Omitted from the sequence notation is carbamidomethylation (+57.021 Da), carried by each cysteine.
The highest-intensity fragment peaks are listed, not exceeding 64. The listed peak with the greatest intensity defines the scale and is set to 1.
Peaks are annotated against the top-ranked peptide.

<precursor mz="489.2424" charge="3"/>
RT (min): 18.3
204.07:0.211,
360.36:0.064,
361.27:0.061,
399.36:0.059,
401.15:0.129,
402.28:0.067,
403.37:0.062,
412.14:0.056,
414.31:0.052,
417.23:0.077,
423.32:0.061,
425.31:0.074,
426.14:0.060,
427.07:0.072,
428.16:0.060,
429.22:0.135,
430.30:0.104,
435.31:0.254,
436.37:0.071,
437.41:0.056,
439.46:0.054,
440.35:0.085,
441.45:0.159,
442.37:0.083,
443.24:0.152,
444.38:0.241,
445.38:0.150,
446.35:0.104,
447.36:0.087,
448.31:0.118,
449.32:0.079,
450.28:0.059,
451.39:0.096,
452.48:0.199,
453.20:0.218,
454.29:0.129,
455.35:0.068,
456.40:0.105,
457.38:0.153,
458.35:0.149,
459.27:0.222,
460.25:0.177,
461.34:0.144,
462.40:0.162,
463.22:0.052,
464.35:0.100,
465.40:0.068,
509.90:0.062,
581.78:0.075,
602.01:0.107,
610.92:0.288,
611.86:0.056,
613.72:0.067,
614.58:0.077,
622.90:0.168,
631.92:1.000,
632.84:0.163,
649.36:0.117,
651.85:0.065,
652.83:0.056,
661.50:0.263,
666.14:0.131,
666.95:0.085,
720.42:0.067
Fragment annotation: 631.92 = b_13(2+), 610.92 = y_12(2+), 661.50 = y_13(2+), 204.07 = y_2, 429.22 = y_4-H2O, 448.31 = b_5, 649.36 = y_6, 417.23 = y_8(2+), 720.42 = y_7, 509.90 = y_10(2+)
Assignment: GSTSDKGLASDKDGK
Confidence: 99%
Chemical formula: C58H100N18O26
Theoretical neutral mass: 1464.7056 Da
Explained intensity: 29%
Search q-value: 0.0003
Observed mass: 1464.705 Da

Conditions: Sample from Trypanosoma cruzi Dm28c. Recorded for this sample: strain: Dm28c; treatment: pull-down bait TcSub2. Digestion was done with trypsin. Tandem mass spectra were obtained on LTQ Orbitrap XL ETD. Low-resolution MS/MS; allow 0.5 m/z on fragment masses.